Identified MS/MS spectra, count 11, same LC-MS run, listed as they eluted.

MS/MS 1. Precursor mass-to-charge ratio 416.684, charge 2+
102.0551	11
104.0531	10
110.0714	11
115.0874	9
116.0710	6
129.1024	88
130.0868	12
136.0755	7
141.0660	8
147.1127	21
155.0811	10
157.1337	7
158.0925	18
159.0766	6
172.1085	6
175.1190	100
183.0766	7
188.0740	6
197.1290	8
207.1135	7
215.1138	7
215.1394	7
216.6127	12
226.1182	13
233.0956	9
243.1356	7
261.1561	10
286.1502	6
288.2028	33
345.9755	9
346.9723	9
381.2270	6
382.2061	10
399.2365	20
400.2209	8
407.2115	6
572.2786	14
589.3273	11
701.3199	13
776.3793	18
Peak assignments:
m/z 175.1190: y1
m/z 158.0925: y1-NH3
m/z 572.2786: y5
m/z 701.3199: y6
m/z 102.0551: imm(E)
m/z 104.0531: imm(M)
m/z 233.0956: a2
Best hit: MEEGNPR
Match confidence: fairly confident
Also possible: none found
Protein match: Serine incorporator 3 (SERINC3, Q13530)
Protein's organism: Homo sapiens

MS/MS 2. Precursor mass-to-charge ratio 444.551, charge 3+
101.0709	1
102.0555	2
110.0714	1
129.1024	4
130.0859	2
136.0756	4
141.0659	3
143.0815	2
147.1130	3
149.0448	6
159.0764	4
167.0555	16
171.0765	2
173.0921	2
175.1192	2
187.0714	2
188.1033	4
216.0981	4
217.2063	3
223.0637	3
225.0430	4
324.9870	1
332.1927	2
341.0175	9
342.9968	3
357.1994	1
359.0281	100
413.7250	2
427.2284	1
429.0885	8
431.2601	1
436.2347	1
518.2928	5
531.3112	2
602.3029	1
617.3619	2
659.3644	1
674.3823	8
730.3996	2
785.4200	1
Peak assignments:
m/z 159.0764: a2
m/z 129.1024: y1-H2O
m/z 147.1130: y1
m/z 187.0714: b2
m/z 102.0555: imm(E)
m/z 730.3996: y6
m/z 531.3112: y4
m/z 130.0859: y1-NH3
m/z 101.0709: imm(Q)
m/z 659.3644: y5
Best hit: GEEASQAQMRPK
Match confidence: fairly confident
Also possible: none found
Protein match: Dystonin (DST, Q03001)
Protein's organism: Homo sapiens

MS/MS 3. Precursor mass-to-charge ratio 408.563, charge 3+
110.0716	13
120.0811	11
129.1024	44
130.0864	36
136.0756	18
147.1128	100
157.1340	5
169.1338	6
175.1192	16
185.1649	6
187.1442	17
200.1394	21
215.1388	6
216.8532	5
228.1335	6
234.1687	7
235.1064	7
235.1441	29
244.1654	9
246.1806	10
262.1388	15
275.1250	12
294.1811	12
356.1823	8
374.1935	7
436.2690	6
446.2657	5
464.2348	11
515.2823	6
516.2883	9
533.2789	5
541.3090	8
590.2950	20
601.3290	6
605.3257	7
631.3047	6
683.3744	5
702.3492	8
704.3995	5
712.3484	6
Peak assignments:
m/z 147.1128: y1
m/z 129.1024: y1-H2O
m/z 130.0864: y1-NH3
m/z 175.1192: b3-H2O(2+)
m/z 244.1654: y2
m/z 541.3090: b5
m/z 436.2690: b4-H2O
m/z 515.2823: y5
m/z 683.3744: y7
Best hit: RLPSSPASPSPK
Match confidence: fairly confident
Also possible: none found
Protein match: Band 4.1-like protein 1 (EPB41L1, Q9H4G0)
Protein's organism: Homo sapiens

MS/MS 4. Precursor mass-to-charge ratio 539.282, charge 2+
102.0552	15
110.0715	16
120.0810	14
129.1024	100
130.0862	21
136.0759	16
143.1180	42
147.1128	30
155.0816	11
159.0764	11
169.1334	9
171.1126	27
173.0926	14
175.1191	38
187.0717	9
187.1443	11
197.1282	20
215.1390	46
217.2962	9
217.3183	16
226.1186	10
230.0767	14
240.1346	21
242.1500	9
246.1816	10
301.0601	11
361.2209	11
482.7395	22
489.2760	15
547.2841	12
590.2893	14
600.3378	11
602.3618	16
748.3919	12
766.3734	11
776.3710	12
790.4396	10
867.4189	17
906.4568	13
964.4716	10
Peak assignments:
m/z 175.1191: y1
m/z 602.3618: y5
m/z 489.2760: y4
m/z 102.0552: a1
m/z 361.2209: y3
m/z 159.0764: a2
m/z 790.4396: y7
m/z 187.0717: b2
Best hit: EGTSTLQSVR
Match confidence: confident
Also possible: none found
Protein match: Sorting nexin-11 (SNX11, Q9Y5W9)
Protein's organism: Homo sapiens

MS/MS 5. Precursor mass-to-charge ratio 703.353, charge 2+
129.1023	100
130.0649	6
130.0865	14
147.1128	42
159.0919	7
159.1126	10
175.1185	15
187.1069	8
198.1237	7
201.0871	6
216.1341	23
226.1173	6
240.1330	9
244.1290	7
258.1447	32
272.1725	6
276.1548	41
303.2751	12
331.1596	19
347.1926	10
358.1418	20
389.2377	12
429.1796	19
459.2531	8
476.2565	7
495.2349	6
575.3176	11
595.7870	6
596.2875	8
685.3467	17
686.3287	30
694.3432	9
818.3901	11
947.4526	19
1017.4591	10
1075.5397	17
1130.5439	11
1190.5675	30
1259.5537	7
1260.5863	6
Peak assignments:
m/z 129.1023: y1-H2O
m/z 147.1128: y1
m/z 276.1548: y2
m/z 258.1447: y2-H2O
m/z 1190.5675: y9
m/z 216.1341: b2
m/z 947.4526: y7
m/z 331.1596: b3
m/z 1075.5397: y8
m/z 130.0865: y1-NH3
m/z 389.2377: y3
m/z 1130.5439: b9
m/z 575.3176: y4
m/z 1017.4591: b8
m/z 694.3432: parent-H2O(2+)
m/z 596.2875: y9(2+) 13C
m/z 459.2531: b4
m/z 244.1290: int. KD
m/z 198.1237: b2-H2O
m/z 159.0919: imm(W)
m/z 595.7870: y9(2+)
Best hit: SKDKEDQWLEK
Match confidence: confident
Also possible: none found
Protein match: Neural cell adhesion molecule 2 (NCAM2, O15394)
Protein's organism: Homo sapiens

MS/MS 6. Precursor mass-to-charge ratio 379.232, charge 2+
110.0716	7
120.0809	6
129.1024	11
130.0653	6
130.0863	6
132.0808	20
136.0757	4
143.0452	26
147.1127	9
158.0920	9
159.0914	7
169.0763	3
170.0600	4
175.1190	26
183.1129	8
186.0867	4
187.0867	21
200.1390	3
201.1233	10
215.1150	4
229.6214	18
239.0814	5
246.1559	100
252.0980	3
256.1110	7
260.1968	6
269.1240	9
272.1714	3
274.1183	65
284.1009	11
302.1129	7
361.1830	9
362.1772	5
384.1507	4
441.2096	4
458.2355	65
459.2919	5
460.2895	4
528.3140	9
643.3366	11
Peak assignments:
m/z 129.1024: y1-H2O
m/z 147.1127: y1
m/z 158.0920: a2
m/z 130.0863: y1-NH3
m/z 459.2919: y4
m/z 186.0867: b2
Best hit: NALNVVK
Match confidence: fairly confident
Also possible: none found
Protein match: C-Jun-amino-terminal kinase-interacting protein 3 (MAPK8IP3, Q9UPT6)
Protein's organism: Homo sapiens

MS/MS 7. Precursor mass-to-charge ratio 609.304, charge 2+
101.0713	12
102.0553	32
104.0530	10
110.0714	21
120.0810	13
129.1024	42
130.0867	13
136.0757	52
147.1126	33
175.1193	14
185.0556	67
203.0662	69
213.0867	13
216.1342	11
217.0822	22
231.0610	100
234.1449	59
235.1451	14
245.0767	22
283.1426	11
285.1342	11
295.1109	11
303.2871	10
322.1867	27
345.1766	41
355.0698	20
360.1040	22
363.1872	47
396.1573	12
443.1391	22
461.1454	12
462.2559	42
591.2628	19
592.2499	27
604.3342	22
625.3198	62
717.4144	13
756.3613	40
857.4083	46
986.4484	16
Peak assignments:
m/z 129.1024: y1-H2O
m/z 147.1126: y1
m/z 102.0553: imm(E)
m/z 245.0767: b2
m/z 217.0822: a2
m/z 604.3342: y6
m/z 130.0867: y1-NH3
m/z 717.4144: y7
m/z 101.0713: imm(Q)
Best hit: DEQQISAAVEK
Match confidence: fairly confident
Also possible: none found
Protein match: Hydroxysteroid dehydrogenase-like protein 2 (HSDL2, Q6YN16)
Protein's organism: Homo sapiens

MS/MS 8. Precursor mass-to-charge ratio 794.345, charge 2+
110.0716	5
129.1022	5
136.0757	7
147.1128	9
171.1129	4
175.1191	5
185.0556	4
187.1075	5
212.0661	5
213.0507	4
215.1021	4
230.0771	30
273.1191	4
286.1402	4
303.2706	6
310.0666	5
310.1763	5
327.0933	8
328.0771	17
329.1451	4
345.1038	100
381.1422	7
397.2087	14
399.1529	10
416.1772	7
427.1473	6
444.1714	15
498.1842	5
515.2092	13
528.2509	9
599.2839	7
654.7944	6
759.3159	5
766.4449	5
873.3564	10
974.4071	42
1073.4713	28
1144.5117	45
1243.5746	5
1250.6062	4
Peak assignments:
m/z 345.1038: b3
m/z 1144.5117: y10
m/z 974.4071: y8
m/z 230.0771: b2
m/z 1073.4713: y9
m/z 328.0771: b3-NH3
m/z 444.1714: b4
m/z 397.2087: y3
m/z 515.2092: b5
m/z 873.3564: y7
m/z 147.1128: y1
m/z 528.2509: y4
m/z 327.0933: b3-H2O
m/z 416.1772: a4
m/z 136.0757: imm(Y)
m/z 599.2839: y5
m/z 427.1473: b4-NH3
m/z 129.1022: y1-H2O
m/z 498.1842: b5-NH3
m/z 187.1075: int. DV-CO
m/z 759.3159: y6
m/z 310.1763: y2
m/z 1243.5746: y11
m/z 212.0661: b2-H2O
m/z 213.0507: b2-NH3
m/z 286.1402: int. DVA
m/z 171.1129: int. VA
m/z 329.1451: int. NDV
m/z 215.1021: int. DV
Best hit: DNDVAVTNC[+57.0215]AMSYK
Match confidence: confident
Also possible: none found
Protein match: Tenascin-R (TNR, Q92752)
Protein's organism: Homo sapiens

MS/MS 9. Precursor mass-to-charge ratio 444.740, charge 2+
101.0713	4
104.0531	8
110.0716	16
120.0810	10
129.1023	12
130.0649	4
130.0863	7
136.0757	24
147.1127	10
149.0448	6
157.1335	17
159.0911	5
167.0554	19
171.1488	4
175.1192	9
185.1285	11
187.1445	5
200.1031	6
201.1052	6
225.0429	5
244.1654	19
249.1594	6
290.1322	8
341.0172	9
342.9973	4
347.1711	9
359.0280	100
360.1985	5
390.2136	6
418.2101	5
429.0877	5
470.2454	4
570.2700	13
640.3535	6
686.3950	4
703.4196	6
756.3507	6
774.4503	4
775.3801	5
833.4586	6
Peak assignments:
m/z 110.0716: imm(H)
m/z 129.1023: y1-H2O
m/z 120.0810: imm(F)
m/z 147.1127: y1
m/z 130.0863: y1-NH3
m/z 390.2136: y3
m/z 775.3801: y6
m/z 159.0911: imm(W)
m/z 187.1445: a2
Best hit: ITFHWGK
Match confidence: fairly confident
Also possible: none found
Protein match: Receptor-type tyrosine-protein phosphatase zeta (PTPRZ1, P23471)
Protein's organism: Homo sapiens

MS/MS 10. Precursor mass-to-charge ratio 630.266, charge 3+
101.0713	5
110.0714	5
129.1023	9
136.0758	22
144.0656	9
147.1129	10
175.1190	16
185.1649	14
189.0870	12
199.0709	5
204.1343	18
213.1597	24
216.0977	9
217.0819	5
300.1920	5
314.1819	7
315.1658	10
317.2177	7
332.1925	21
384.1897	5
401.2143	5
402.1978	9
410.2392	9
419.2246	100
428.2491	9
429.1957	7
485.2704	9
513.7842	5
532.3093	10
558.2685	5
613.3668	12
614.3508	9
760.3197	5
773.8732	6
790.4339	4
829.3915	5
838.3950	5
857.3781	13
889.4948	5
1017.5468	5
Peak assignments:
m/z 136.0758: imm(Y)
m/z 175.1190: y1
m/z 857.3781: y7
m/z 429.1957: y7(2+)
m/z 558.2685: y4
m/z 101.0713: imm(Q)
m/z 760.3197: y6
Best hit: YQDNYGGYAPSDGYYR
Match confidence: fairly confident
Also possible: none found
Protein match: Synaptic vesicle glycoprotein 2B (SV2B, Q7L1I2)
Protein's organism: Homo sapiens

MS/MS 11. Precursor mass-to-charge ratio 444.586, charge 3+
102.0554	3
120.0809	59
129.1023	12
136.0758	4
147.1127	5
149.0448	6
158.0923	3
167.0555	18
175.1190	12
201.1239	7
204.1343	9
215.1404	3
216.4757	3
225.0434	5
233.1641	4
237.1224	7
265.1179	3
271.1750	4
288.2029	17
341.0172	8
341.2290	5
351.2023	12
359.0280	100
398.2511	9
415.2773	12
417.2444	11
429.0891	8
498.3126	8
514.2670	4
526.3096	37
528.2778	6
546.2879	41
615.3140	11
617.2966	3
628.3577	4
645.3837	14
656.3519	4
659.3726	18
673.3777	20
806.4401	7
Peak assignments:
m/z 120.0809: imm(F)
m/z 546.2879: y4
m/z 526.3096: b5
m/z 673.3777: b6
m/z 659.3726: y5
m/z 288.2029: y2
m/z 645.3837: a6
m/z 175.1190: y1
m/z 417.2444: y3
m/z 398.2511: b4
m/z 498.3126: a5
m/z 806.4401: y6
m/z 528.2778: y4-H2O
m/z 341.2290: b3
m/z 656.3519: b6-NH3
m/z 514.2670: b9-NH3(2+)
m/z 271.1750: y2-NH3
m/z 102.0554: imm(E)
m/z 158.0923: y1-NH3
Best hit: RLAGQFLEELR
Match confidence: confident
Also possible: none found
Protein match: Myelin-oligodendrocyte glycoprotein (MOG, Q16653)
Protein's organism: Homo sapiens

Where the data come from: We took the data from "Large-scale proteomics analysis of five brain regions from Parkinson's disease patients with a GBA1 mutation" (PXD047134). The material is from Homo sapiens. The sample: material: brain tissue; clinical group: control. Enzyme used for proteolysis: trypsin. Tandem mass spectra were obtained on Q Exactive HF by means of HCD fragmentation.